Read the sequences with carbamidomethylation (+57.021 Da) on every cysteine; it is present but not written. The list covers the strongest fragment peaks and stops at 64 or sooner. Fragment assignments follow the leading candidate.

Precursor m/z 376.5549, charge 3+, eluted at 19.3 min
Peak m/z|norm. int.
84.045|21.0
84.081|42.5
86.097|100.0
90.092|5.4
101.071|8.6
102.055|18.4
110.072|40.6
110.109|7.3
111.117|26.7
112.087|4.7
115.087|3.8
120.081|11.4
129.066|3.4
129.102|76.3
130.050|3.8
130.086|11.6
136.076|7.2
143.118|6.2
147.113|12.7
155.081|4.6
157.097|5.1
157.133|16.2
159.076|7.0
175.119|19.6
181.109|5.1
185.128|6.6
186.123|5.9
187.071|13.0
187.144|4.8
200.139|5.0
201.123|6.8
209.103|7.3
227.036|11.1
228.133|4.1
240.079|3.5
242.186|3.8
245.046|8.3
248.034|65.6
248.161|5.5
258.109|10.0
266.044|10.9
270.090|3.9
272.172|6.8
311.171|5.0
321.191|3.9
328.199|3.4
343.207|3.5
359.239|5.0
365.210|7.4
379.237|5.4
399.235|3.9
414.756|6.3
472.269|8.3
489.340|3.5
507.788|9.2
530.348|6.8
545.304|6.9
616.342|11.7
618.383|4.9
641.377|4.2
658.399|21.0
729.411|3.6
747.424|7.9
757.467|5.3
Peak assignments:
| m/z | ion |
|---|---|
| 147.113 | y1 |
| 658.399 | y5 |
| 757.467 | y6 |
| 379.237 | y6²⁺ |
| 414.756 | y7²⁺ |
| 472.269 | y8²⁺ |
| 507.788 | y9²⁺ |
| 185.128 | b2 |
| 129.102 | y1-H2O |
| 130.086 | y1-NH3 |
| 641.377 | y5-NH3 |
| 321.191 | y5-NH3²⁺ |
| 157.133 | a2 |
| 258.109 | int. ADA |
| 84.045 | imm Q-NH3 |
| 84.081 | imm K-NH3 |
| 86.097 | imm L/I |
| 101.071 | imm Q |
| 112.087 | imm R-NH3 |
Peptide call: LADAVQQVRK 99%
Precursor error: -2.6 ppm
Bonds covered: 6 of 9
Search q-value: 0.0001
Precursor neutral mass: 1126.643 Da

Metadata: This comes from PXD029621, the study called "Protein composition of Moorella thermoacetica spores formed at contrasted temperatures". Material from Moorella thermoacetica ATCC 39073 was analysed. The study asks how sporulation temperature affects the structure and protein composition of Moorella thermoacetica spores. Spores were produced at the optimal (55 °C) or low-limit (45 °C) temperature, and total spore protein extracts were compared by label-free shotgun proteomics on three biological replicates per temperature. Recorded for this sample: strain: ATCC 39073; material: spores; treatment: sporulation at 55 °C; medium: meat liver agar; extract: total spore protein extract. The peptides come from proteins digested with trypsin. The instrument in this experiment was Exactive Plus; ions were fragmented by HCD.